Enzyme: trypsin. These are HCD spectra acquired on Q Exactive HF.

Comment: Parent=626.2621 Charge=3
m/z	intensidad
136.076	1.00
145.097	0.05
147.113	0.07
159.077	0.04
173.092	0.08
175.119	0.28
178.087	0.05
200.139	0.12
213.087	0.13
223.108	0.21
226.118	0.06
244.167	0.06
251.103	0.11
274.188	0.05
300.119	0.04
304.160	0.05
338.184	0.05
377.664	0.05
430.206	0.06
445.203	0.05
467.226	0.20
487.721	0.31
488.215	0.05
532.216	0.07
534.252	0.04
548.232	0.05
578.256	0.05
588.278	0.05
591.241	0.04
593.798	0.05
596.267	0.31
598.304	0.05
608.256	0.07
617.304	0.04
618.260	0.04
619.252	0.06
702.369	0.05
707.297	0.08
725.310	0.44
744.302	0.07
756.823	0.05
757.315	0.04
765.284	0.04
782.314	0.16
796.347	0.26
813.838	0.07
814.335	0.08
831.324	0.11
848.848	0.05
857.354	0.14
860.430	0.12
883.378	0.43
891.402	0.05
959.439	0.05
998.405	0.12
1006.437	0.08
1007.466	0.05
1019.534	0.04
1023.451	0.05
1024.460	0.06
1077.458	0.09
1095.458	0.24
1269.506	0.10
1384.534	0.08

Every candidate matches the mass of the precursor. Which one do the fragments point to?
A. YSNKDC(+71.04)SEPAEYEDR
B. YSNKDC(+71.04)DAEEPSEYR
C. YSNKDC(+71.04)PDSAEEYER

C fits best.

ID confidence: 90%
Peak identities: immonium Y 136.076, y(5) 725.310, y(7) 883.378, y(4) 596.267, y(1) 175.119, y(6) 796.347, y(9) 1095.458, a(2) 223.108, y(3) 467.226, b(6) 782.314, y(14)(2+) 857.354, internal PD 213.087, y(8) 998.405, b(2) 251.103, y(10) 1269.506, y(9)-H2O 1077.458, y(11) 1384.534, y(5)-H2O 707.297, y(13)(2+) M+1 814.335, b(9)-H2O(2+) 532.216, y(13)(2+) 813.838, y(4)-H2O 578.256, y(2) 304.160, internal SNKD 445.203, y(9)(2+) 548.232, y(14)-NH3(2+) 848.848, y(12)(2+) 756.823, b(5)-NH3 591.241, internal PDS 300.119, internal SA 159.077, b(6)-NH3 765.284